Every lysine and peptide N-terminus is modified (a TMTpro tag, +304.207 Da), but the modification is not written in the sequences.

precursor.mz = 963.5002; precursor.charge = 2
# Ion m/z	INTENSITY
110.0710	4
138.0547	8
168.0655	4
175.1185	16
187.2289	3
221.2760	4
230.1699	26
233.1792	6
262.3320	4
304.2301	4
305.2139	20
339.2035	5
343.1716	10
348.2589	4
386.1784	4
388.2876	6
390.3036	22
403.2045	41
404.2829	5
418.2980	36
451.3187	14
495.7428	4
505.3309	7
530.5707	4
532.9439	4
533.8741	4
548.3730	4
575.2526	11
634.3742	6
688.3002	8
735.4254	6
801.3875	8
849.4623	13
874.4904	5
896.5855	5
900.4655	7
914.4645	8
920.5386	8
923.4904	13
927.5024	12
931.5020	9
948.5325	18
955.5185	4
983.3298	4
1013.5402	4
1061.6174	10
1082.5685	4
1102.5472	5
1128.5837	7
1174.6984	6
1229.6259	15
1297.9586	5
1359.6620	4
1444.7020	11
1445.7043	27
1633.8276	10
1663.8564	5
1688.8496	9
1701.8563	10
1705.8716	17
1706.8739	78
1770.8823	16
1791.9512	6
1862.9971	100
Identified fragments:
ion	m/z
y1	175.1185
y3	403.2045
b1	418.2980
b2	505.3309
b3	634.3742
b4	735.4254
b5	849.4623
b6	948.5325
b7	1061.6174
b8	1174.6984
y3-NH3	386.1784
y6-CH4SO	688.3002
y7-CH4SO	801.3875
y8-CH4SO	914.4645
y9-CH4SO	1013.5402
y13-CH4SO	1444.7020
b6-NH3	931.5020
a1	390.3036
a6	920.5386
intact tag	305.2139
Suggested sequence: ISETNVILSM(+15.99)DNNR (prob. 0.99)
Mods: oxidation on M10
Calculated mass: 1924.9849 Da
Precursor mass error: +0.5 ppm
Share of listed intensity explained: 34%
Cleavages seen: 10 of 13
Protein: Keratin, type II cytoskeletal 1 (KRT1, P04264)
Position in protein: 330-343
Specificity: one end was not made by the enzyme
Order taken from the database: S9-D11

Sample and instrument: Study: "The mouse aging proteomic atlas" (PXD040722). The sample was taken from Mus musculus. Recorded for this sample: strain: C57BL/6J; genotype: wild type; mixed in run: ages 6, 15, 24 and 30 months. The protease used was trypsin. Spectrometer: Orbitrap Fusion Lumos.